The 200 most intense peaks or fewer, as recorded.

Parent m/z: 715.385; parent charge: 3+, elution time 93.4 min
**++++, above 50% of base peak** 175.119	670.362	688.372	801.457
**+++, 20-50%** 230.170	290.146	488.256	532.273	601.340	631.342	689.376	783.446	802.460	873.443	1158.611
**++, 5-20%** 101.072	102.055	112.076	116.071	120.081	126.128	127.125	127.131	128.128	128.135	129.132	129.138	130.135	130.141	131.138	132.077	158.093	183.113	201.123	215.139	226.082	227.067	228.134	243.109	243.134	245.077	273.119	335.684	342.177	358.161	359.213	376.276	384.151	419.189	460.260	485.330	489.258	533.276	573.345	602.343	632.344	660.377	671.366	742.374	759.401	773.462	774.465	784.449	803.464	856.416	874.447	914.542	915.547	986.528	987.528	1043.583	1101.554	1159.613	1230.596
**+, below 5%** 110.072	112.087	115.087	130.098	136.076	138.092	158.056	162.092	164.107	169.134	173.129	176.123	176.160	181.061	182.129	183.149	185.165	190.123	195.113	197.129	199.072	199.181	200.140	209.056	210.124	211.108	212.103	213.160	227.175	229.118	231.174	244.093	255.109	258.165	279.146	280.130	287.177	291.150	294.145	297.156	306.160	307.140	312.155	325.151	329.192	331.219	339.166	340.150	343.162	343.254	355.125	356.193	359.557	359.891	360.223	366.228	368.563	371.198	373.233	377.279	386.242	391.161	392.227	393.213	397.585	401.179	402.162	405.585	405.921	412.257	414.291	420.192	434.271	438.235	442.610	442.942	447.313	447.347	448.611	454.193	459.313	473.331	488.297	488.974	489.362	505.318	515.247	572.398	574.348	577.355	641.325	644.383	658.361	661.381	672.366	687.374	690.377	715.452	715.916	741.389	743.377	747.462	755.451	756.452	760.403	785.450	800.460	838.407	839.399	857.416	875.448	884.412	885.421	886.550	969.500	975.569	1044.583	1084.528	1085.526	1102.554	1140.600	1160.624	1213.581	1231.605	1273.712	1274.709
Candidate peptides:
#1 (tmt)-EEISLLEDLNQVIEN(deam)R (99%)
Calculated monoisotopic mass: 2143.1211 Da | Share of listed intensity explained: 82% | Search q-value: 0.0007 | From protein: Sarcalumenin (Srl, Q7TQ48) | Organism: Mus musculus | Observed mass: 2143.133 Da | Stretches of unproven order: none
What each peak is:
- 175.119: y1
- 290.146: y2
- 419.189: y3
- 532.273: y4
- 631.342: y5
- 759.401: y6
- 873.443: y7
- 986.528: y8
- 1101.554: y9
- 1230.596: y10
- 359.213: b1
- 488.256: b2
- 601.340: b3
- 688.372: b4
- 801.457: b5
- 914.542: b6
- 1043.583: b7
- 1158.611: b8
- 158.093: y1-NH3
- 273.119: y2-NH3
- 401.179: y3-H2O
- 402.162: y3-NH3
- 515.247: y4-NH3
- 741.389: y6-H2O
- 742.374: y6-NH3
- 371.198: y6-H2O^2+
- 856.416: y7-NH3
- 969.500: y8-NH3
- 1084.528: y9-NH3
- 1213.581: y10-NH3
- 670.362: b4-H2O
- 783.446: b5-H2O
- 1140.600: b8-H2O
- 331.219: a1
- 460.260: a2
- 573.345: a3
- 660.377: a4
- 773.462: a5
- 886.550: a6
- 173.129: int. IS-CO
- 183.113: int. IS-H2O
- 185.165: int. VI-CO
- 199.181: int. LL-CO
- 200.140: int. LN-CO
- 201.123: int. IS
- 213.160: int. VI
- 215.139: int. EI-CO
- 227.067: int. ED-H2O
- 227.175: int. LL
- 228.134: int. LN
- 229.118: int. DL
- 243.109: int. NQ
- 243.134: int. EI
- 245.077: int. ED
- 340.150: int. LED-H2O
- 342.177: int. NQV
- 343.162: int. DLN
- 356.193: int. LNQ
- 358.161: int. LED
- 101.072: immonium Q
- 102.055: immonium E
- 112.087: immonium R-NH3
- 230.170: tag ion
- 126.128: tag reporter
- 127.125: tag reporter
- 127.131: tag reporter
- 128.128: tag reporter
- 128.135: tag reporter
- 129.132: tag reporter
- 129.138: tag reporter
- 130.135: tag reporter
- 130.141: tag reporter
- 131.138: tag reporter
- 176.123: y1 13C
- 231.174: tag ion 13C
- 291.150: y2 13C
- 420.192: y3 13C
- 489.258: b2 13C
- 533.276: y4 13C
- 574.348: a3 13C
- 602.343: b3 13C
- 632.344: y5 13C
- 661.381: a4 13C
- 671.366: b4-H2O 13C
- 672.366: b4-H2O 13C2
- 689.376: b4 13C
- 690.377: b4 13C2
- 743.377: y6-NH3 13C
- 760.403: y6 13C
- 774.465: a5 13C
- 784.449: b5-H2O 13C
- 785.450: b5-H2O 13C2
- 802.460: b5 13C
- 803.464: b5 13C2
- 857.416: y7-NH3 13C
- 874.447: y7 13C
- 875.448: y7 13C2
- 915.547: b6 13C
- 987.528: y8 13C
- 1044.583: b7 13C
- 1085.526: y9-NH3 13C
- 1102.554: y9 13C
- 1159.613: b8 13C
- 1160.624: b8 13C2
- 1231.605: y10 13C

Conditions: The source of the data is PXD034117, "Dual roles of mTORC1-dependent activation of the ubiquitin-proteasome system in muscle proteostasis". The sample was obtained from Mus musculus. Experimental condition: material: skeletal muscle. The protein sample was treated with trypsin for digestion. Source instrument: Q Exactive HF.